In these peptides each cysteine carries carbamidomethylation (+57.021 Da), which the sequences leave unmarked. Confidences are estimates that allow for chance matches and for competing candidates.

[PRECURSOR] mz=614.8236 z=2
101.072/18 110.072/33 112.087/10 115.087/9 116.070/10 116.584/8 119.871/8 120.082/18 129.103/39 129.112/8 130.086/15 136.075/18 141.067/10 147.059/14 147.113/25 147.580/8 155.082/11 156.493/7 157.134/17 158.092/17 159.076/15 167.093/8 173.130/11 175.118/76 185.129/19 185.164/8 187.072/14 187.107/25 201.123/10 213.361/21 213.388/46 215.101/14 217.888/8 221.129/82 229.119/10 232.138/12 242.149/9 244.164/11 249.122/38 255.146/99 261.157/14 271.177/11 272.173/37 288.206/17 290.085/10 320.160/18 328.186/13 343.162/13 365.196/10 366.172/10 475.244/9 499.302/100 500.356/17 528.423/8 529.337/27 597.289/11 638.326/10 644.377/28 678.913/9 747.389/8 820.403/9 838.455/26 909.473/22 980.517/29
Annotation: 110.072 -> immonium H, 112.087 -> immonium R-NH3, 120.082 -> immonium F, 129.112 -> immonium R, 158.092 -> y1-NH3, 175.118 -> y1, 221.129 -> a2, 232.138 -> y2, 249.122 -> b2, 320.160 -> b3, 529.337 -> y5, 644.377 -> y6, 838.455 -> y8, 909.473 -> y9, 980.517 -> y10
Proposed sequence: TFAAGHDVVVGR (prob. 0.99)
PTMs: none | Formula: C54H85N17O16 | Calculated monoisotopic mass: 1227.6360 Da | Intensity explained: 34% | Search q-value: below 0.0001 | From protein: ABC transporter ATP-binding/permease protein Rv1747 (Rv1747, O65934) | Residues: 22-33 | Order taken from the database: T1-F2, G5-H6

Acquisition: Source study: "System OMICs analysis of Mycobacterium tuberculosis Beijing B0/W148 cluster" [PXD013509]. The analysed material came from Mycobacterium tuberculosis. Recorded for this sample: material: cells; medium: Middlebrook 7H9 with OADC; extract: whole-cell lysate, in-gel trypsin digest. Proteolytic enzyme: trypsin. Spectra were acquired on Q Exactive.